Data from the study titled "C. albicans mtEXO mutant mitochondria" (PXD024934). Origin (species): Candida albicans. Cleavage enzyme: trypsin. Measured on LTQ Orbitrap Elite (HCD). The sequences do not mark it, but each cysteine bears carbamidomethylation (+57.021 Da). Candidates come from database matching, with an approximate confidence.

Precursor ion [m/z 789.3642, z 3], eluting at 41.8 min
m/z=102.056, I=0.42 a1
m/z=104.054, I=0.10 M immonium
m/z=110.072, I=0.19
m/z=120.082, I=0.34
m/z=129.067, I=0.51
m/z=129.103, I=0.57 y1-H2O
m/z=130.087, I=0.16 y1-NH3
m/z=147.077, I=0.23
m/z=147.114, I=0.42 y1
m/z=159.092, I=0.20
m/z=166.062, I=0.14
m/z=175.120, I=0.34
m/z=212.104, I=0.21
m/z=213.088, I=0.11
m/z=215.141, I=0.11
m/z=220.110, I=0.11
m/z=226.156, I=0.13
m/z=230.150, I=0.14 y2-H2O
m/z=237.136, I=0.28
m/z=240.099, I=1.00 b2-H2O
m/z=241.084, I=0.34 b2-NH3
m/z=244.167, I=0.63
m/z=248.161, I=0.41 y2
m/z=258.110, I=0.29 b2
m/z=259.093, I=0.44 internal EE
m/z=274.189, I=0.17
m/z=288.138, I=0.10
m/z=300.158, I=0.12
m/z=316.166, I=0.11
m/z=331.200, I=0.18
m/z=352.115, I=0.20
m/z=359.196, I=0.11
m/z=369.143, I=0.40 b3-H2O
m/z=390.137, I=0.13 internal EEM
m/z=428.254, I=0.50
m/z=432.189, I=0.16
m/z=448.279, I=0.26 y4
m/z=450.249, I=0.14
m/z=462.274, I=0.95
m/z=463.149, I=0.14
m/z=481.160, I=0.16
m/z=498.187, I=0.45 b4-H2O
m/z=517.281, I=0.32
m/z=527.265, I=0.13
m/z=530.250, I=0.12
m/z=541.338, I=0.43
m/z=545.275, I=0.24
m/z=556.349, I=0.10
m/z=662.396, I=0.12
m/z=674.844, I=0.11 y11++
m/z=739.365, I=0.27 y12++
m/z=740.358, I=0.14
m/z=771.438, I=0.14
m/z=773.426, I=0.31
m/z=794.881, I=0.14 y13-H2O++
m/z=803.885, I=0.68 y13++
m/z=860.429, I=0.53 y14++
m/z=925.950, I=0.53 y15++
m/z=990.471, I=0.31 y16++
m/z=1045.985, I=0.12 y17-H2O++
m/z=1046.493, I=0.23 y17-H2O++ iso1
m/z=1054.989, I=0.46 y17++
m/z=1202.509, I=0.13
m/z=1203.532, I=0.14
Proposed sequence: EQEEMIEEENEREKDTVTK
Assignment confidence: 99%
Modified residues: none | Chemical formula: C95H156N26O42S | Theoretical neutral mass: 2365.0591 Da | Mass error: +4.9 ppm | Explained intensity: 50% | Bond coverage: 10 of 18 | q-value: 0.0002 | From protein: Mrs7p (MRS7, A0A1D8PCG9) | Protein positions: 425-443 | Organism: Candida albicans | Neutral mass: 2365.071 Da